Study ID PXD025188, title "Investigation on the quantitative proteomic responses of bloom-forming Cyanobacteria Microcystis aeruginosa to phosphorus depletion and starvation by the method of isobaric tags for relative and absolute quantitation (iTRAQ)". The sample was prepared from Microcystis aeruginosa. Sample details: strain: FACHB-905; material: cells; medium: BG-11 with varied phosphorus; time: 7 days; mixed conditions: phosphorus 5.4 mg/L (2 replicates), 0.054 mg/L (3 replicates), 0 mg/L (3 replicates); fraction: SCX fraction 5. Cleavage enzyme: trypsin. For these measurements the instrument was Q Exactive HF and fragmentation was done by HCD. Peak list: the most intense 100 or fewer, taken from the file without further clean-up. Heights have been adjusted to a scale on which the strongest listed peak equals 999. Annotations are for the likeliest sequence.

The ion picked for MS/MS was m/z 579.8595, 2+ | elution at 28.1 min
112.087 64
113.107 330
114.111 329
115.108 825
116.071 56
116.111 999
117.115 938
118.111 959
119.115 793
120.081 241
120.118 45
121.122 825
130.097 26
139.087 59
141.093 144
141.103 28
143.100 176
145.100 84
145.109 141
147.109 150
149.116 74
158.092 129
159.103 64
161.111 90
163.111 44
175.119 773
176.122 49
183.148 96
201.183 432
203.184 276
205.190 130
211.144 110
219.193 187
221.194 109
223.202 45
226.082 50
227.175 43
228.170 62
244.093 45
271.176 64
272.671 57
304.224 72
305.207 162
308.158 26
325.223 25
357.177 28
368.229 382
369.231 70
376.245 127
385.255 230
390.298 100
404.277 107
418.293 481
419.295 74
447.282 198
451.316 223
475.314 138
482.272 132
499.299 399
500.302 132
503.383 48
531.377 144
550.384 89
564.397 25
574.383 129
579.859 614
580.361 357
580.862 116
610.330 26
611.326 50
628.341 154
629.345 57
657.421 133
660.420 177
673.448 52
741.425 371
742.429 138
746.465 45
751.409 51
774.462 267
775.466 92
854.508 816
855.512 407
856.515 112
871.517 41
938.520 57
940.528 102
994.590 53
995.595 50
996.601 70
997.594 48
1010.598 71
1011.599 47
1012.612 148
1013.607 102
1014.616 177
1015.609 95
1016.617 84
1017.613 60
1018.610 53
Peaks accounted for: 175.119 -> y1, 385.255 -> y3, 499.299 -> y4, 628.341 -> y5, 741.425 -> y6, 418.293 -> b1, 531.377 -> b2, 660.420 -> b3, 774.462 -> b4, 871.517 -> b5, 158.092 -> y1-NH3, 271.176 -> y2-NH3, 368.229 -> y3-NH3, 482.272 -> y4-NH3, 610.330 -> y5-H2O, 390.298 -> a1, 503.383 -> a2, 746.465 -> a4, 579.859 -> precursor++, 183.148 -> int PL-CO, 211.144 -> int PL, 226.082 -> int EN-H2O, 244.093 -> int EN, 357.177 -> int LEN, 112.087 -> immonium R-NH3, 113.107 -> reporter ion, 114.111 -> reporter ion, 115.108 -> reporter ion, 116.111 -> reporter ion, 117.115 -> reporter ion, 118.111 -> reporter ion, 119.115 -> reporter ion, 120.118 -> reporter ion, 121.122 -> reporter ion, 176.122 -> y1 13C, 369.231 -> y3-NH3 13C, 419.295 -> b1 13C, 500.302 -> y4 13C, 580.361 -> precursor++ 13C, 580.862 -> precursor++ 13C2, 629.345 -> y5 13C, 742.429 -> y6 13C, 775.466 -> b4 13C
Match: [iTRAQ8plex]-LLENPLR - 99%
PTMs: an iTRAQ 8-plex tag on the N-terminus; Cleavages seen: 6 of 6; Protein: Glucose-6-phosphate 1-dehydrogenase (zwf, B0JT83); Residues: 4-10; Organism: Microcystis aeruginosa; Observed mass: 1157.704 Da; Residues the ladder does not order: none